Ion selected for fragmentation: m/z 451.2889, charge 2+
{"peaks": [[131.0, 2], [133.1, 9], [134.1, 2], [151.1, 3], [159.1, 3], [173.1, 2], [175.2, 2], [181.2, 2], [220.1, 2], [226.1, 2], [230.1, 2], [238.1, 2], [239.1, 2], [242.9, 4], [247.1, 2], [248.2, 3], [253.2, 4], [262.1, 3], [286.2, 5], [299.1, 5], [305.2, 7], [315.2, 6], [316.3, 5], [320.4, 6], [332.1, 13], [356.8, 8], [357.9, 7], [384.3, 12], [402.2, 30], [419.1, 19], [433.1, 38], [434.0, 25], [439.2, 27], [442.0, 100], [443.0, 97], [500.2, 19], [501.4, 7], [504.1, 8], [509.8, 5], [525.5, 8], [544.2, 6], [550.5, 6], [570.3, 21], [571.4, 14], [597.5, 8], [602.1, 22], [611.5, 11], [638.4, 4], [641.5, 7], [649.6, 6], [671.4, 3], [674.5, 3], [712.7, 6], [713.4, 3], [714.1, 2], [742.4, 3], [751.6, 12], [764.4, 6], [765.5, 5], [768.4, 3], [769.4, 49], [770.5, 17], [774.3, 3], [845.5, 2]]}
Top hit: K[Label:2H(4)]GAAPAPPGK[Label:2H(4)] 99%
Modifications: a SILAC label on K1 and a SILAC label on K10; Formula: C40H60[2H]8N12O11; Explained intensity: 43%; From protein: Treacle protein (TCOF1, Q13428); Position in protein: 384-393; Species: Homo sapiens; Measured neutral mass: 900.563 Da; Residues the ladder does not order: P5-A6, P8-G9
What each peak is:
133.1  y1-H2O
151.1  y1
173.1  b2-NH3
305.2  y3
315.2  b4-NH3
332.1  b4
356.8  y8++
384.3  y4-H2O
402.2  y4
442.0  parent-H2O++
500.2  b6
570.3  y6
597.5  b7
751.6  b9
769.4  y9
770.5  y9 isotope

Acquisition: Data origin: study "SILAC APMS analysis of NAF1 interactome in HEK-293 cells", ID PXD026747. Sample origin: Homo sapiens. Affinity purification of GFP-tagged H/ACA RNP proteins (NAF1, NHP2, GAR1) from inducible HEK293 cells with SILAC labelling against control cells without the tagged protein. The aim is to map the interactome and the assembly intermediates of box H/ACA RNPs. Sample conditions: strain: Flp-In T-REx 293; material: cells; time: 3 h induction. Enzymatic digestion was performed using trypsin. Spectra were acquired on LTQ Orbitrap Elite. Low-resolution MS/MS; allow 0.5 m/z on fragment masses.